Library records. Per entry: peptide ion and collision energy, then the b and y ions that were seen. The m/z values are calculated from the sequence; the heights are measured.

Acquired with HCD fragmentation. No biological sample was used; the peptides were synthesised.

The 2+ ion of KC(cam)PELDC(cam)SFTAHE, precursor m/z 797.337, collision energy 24
285.12 47 (y2)
289.13 88 (b2)
356.16 13 (y3)
457.20 7 (y4)
515.23 5 (b4)
604.27 5 (y5)
628.31 7 (b5)
653.27 37 (y11^2)
691.30 5 (y6)
723.81 44 (b12^2)
733.29 100 (y12^2)
743.34 16 (b6)
851.34 20 (y7)
966.36 17 (y8)
1079.45 16 (y9)
1305.54 92 (y11)
1309.56 16 (b11)

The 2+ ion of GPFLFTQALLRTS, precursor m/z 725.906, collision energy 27
155.08 31 (b2)
207.10 5 (y2)
302.15 88 (b3)
363.20 38 (y3)
415.23 32 (b4)
476.28 28 (y4)
562.30 19 (b5)
589.37 20 (y5)
622.86 26 (b11^2)
660.40 38 (y6)
663.35 5 (b6)
673.39 7 (b12^2)
788.46 33 (y7)
791.41 4 (b7)
862.45 4 (b8)
889.51 85 (y8)
975.53 8 (b9)
1036.58 100 (y9)
1088.61 6 (b10)
1149.66 34 (y10)
1244.71 6 (b11)
1296.73 10 (y11)

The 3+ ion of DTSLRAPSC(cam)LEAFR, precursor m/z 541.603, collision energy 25
175.12 3 (y1)
217.08 16 (b2)
318.18 3 (y5^2)
322.19 2 (y2)
393.22 11 (y3)
398.19 4 (y6^2)
414.71 1 (b8^2)
490.24 4 (y8^2)
494.73 2 (b9^2)
522.27 25 (y4)
525.76 2 (y9^2)
551.27 3 (b10^2)
573.30 2 (b5)
603.81 11 (y10^2)
615.79 2 (b11^2)
635.35 13 (y5)
644.34 4 (b6)
660.35 16 (y11^2)
703.86 100 (y12^2)
754.39 2 (y13^2)
795.38 4 (y6)
828.42 3 (b8)
882.41 2 (y7)
988.45 5 (b9)
1101.54 1 (b10)

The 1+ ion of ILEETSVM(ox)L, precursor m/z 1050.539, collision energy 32
227.18 44 (b2)
279.14 100 (y2)
356.22 37 (b3)
378.21 30 (y3)
465.24 7 (y4)
485.26 30 (b4)
566.29 12 (y5)
586.31 14 (b5)
673.34 10 (b6)
695.33 1 (y6)
772.41 7 (b7)
824.37 1 (y7)
919.44 4 (b8)

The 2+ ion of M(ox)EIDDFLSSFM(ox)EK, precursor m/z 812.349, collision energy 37
147.11 12 (y1)
276.16 15 (y2)
277.09 100 (b2)
390.17 51 (b3)
423.19 38 (y3)
505.20 9 (b4)
570.26 21 (y4)
620.22 6 (b5)
657.29 24 (y5)
744.32 34 (y6)
767.29 1 (b6)
857.41 13 (y7)
1004.48 7 (y8)
1119.50 6 (y9)
1234.53 8 (y10)
1347.61 3 (y11)

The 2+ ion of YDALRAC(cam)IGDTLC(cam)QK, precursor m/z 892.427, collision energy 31
147.11 71 (y1)
275.17 29 (y2)
350.13 14 (b3)
435.20 100 (y3)
618.79 29 (b11^2)
649.33 57 (y5)
753.38 86 (y13^2)
821.38 29 (y7)
850.39 14 (b7)
963.47 29 (b8)
1135.52 100 (b10)
1236.57 43 (b11)
1321.64 29 (y11)
1349.65 57 (b12)
1509.68 29 (b13)

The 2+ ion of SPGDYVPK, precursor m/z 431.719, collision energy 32
147.11 12 (y1)
185.09 13 (b2)
242.11 3 (b3)
244.17 100 (y2)
343.23 4 (y3)
357.14 5 (b4)
388.20 68 (y7^2)
506.30 7 (y4)
520.20 4 (b5)
619.27 2 (b6)
621.32 4 (y5)
678.35 35 (y6)
775.40 4 (y7)

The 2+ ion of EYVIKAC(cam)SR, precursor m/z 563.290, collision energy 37
175.12 9 (y1)
262.15 4 (y2)
293.11 62 (b2)
311.16 18 (y5^2)
367.70 11 (y6^2)
392.18 13 (b3)
417.24 7 (y7^2)
422.18 11 (y3)
493.22 70 (y4)
498.77 6 (y8^2)
621.31 100 (y5)
734.40 81 (y6)
833.47 40 (y7)

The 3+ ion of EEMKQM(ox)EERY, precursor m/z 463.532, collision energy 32
182.08 5 (y1)
259.09 3 (b2)
323.65 2 (b5^2)
338.18 25 (y2)
467.22 59 (y3)
500.23 100 (y7^2)
565.75 56 (y8^2)
596.27 69 (y4)
630.27 4 (y9^2)
646.29 1 (b5)
743.30 22 (y5)
871.36 28 (y6)
999.46 3 (y7)

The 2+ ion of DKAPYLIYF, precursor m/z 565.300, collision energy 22
166.09 22 (y1)
244.13 3 (b2)
315.17 3 (b3)
329.15 71 (y2)
401.23 8 (b7^2)
442.23 4 (y3)
482.76 6 (b8^2)
575.28 2 (b5)
688.37 20 (b6)
801.45 100 (b7)
815.43 3 (y6)
886.47 4 (y7)
964.51 26 (b8)